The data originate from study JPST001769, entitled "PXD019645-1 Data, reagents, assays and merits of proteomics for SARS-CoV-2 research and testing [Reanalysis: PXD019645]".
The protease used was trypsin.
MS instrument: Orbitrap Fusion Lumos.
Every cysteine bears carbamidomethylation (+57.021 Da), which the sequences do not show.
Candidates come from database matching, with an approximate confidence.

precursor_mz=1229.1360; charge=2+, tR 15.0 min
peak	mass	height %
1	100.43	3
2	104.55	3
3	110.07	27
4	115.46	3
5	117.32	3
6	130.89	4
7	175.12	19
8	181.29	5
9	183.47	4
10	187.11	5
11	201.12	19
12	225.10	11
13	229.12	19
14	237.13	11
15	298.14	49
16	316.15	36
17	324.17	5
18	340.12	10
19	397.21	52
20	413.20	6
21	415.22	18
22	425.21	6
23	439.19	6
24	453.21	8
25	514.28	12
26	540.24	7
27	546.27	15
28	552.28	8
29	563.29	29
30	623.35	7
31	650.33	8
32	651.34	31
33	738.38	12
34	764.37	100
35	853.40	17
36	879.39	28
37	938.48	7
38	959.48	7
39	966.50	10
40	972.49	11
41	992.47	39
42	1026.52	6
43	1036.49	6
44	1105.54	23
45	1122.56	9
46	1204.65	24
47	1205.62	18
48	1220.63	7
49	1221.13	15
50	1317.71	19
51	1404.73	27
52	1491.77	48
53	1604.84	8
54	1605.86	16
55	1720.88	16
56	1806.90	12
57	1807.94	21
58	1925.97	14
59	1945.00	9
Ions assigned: y1 +R 175.12, y5 563.29, y6 +S 650.33, y7 +N 764.37, y8 +D 879.39, y9 +L 992.47, y10 +I 1105.54, y12 +IV 1317.71, y13 +S 1404.73, y14 +S 1491.77, y15 +L 1604.84, y17 +SD 1806.90, y18++ +H 972.49, b2 +DL 229.12, b3 +S 316.15, b4 +V 415.22, b5 +V 514.28, b6 +H 651.34, b7 +S 738.38, b8 +D 853.40, b9 +L 966.50, b17 1807.94, y5-NH3 546.27, y18-H2O 1925.97, b3-H2O 298.14, b4-H2O 397.21, a2 201.12, p-NH3++ 1220.63, int(SV) 187.11, int(HS) 225.10, int(VH) 237.13, int(VHS) 324.17, int(HSD) 340.12, int(VHSD) 439.19, int(HSDL) 453.21, imm(H) 110.07, p-NH3++ M+1 1221.13
Rank 1: DLSVVHSDLSSIVILDNSPGAYR
Match probability: 99%
Other candidates: none
Theoretical neutral mass: 2456.2547 Da
Mass error: +1.1 ppm
Bonds covered: 17 of 22
Observed mass: 2456.257 Da
Order taken from the database: D1-L2, I12-V13, P19-Y22